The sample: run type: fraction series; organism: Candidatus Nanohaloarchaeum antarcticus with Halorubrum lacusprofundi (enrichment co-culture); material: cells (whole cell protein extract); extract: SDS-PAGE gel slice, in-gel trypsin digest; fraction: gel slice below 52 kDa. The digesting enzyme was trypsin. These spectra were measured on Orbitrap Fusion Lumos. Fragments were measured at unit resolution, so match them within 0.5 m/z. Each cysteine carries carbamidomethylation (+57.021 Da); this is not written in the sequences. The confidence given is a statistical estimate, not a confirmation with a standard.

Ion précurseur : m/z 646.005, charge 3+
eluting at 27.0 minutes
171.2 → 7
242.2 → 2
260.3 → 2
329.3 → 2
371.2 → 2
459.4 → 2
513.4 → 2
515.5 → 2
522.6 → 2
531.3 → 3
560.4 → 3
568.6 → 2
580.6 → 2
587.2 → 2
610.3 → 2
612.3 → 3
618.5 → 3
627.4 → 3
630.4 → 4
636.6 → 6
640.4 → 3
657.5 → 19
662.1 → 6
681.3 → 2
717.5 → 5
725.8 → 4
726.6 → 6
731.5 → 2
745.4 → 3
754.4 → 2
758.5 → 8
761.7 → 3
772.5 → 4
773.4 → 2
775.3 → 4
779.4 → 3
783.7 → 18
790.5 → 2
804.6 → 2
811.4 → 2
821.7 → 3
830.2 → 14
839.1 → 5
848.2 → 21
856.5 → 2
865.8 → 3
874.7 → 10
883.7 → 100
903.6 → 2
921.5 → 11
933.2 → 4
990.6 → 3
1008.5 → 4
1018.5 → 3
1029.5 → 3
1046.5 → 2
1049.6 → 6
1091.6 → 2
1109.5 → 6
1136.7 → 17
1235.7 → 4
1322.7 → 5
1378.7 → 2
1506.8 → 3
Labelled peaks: 171.2 (b2), 260.3 (y2), 329.3 (y6^2), 459.4 (y4), 560.4 (y5), 618.5 (y11^2), 657.5 (y6), 662.1 (y12^2), 758.5 (y7), 783.7 (y14^2), 830.2 (b16-H2O^2), 848.2 (y15^2), 874.7 (y16-H2O^2), 883.7 (y16^2), 903.6 (y8-H2O), 921.5 (y8), 933.2 (y17^2), 1049.6 (y9), 1136.7 (y10), 1235.7 (y11), 1322.7 (y12)
Assignment: AVAEDQSVSKYTPTAQLK
ID confidence: high
Not ruled out: n/a
Calculated monoisotopic mass: 1934.9949 Da
Matched intensity: 67%
Bond coverage: 14 of 17
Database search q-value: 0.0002
Observed mass: 1934.993 Da
Residues the ladder does not order: D5-Q6, A15-Q16, L17-K18